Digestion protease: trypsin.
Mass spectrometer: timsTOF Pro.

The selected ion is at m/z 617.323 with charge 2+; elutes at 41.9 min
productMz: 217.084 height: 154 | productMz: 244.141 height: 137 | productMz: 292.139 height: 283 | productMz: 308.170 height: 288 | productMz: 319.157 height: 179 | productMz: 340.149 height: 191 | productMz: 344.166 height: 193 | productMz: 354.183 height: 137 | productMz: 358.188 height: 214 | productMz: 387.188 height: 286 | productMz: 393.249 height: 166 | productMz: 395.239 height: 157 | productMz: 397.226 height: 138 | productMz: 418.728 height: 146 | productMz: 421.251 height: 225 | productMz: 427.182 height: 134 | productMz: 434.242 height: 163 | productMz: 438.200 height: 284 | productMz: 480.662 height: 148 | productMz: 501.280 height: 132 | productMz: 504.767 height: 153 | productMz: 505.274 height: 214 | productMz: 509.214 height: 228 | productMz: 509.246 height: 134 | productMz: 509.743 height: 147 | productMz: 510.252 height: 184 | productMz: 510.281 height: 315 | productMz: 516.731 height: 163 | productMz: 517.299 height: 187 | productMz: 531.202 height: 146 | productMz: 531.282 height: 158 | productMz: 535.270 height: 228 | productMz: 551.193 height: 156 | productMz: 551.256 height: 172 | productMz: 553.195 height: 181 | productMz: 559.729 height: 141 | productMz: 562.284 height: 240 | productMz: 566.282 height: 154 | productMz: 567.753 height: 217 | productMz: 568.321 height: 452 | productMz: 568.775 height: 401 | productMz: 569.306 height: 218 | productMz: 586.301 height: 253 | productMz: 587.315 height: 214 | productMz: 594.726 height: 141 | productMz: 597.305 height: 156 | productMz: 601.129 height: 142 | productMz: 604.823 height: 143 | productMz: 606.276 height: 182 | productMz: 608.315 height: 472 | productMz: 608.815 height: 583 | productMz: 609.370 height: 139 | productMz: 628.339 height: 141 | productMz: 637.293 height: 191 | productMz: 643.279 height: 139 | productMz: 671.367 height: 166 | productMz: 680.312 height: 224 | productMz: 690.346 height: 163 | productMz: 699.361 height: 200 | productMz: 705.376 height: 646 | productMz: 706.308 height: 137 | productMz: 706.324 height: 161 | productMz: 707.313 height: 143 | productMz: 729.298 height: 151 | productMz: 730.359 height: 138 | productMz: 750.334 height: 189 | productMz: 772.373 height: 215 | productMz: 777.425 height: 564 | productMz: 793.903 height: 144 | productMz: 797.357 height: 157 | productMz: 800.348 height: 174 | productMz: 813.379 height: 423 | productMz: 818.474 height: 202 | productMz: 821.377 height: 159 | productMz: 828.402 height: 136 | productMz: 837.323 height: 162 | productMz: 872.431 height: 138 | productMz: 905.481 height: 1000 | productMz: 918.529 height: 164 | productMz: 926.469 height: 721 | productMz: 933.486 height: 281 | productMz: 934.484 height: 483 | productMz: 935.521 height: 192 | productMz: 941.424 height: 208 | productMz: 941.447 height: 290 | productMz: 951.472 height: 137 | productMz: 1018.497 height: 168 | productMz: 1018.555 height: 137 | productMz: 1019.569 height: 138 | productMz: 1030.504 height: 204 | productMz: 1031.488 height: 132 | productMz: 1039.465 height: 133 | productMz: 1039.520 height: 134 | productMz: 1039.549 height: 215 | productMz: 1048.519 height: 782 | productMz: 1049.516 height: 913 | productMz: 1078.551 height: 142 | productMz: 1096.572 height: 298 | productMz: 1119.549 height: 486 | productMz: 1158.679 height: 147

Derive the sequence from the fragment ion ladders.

The precursor at m/z 617.323, charge 2+, has a neutral mass of 1232.631 Da.

y series (read from the C-terminus; start 19.018, water plus a proton):
y? 535.270: +516.252 = an unread stretch
y? 813.379: +278.109 = a gap, perhaps D + Y, or F + M
y? 926.469: +113.090 = L/I
y? 1039.549: +113.080 = L/I
y? 1096.572: +57.023 = G
Subtracting the last y ion from MH+: 137.07 = H

b ions, from the N-terminus, starting at a proton (1.007):
b? 308.170: +307.163 = an unread stretch
b? 421.251: +113.081 = L/I
b? 568.321: +147.070 = F
b? 699.361: +131.040 = M
b? 828.402: +129.041 = E
Gap from the last b ion to MH+ - H2O: 387.23 = an unread stretch

Sequence with mass gaps: HGLLFME(387.23 Da). Leu and Ile weigh the same, so both are written L.

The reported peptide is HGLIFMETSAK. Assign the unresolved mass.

The gap of 387.23 is TSAK, calculated 387.212.
Whole peptide: calculated 1232.622 Da, measured 1232.631.

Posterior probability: 0.99
Labelled peaks: 535.270 y5 | 813.379 y7 | 926.469 y8 | 1039.549 y9 | 1096.572 y10 | 308.170 b3 | 421.251 b4 | 568.321 b5 | 699.361 b6 | 828.402 b7 | 1078.551 y10-H2O | 671.367 a6 | 608.315 parent-H2O^2 | 608.815 parent-H2O^2 iso1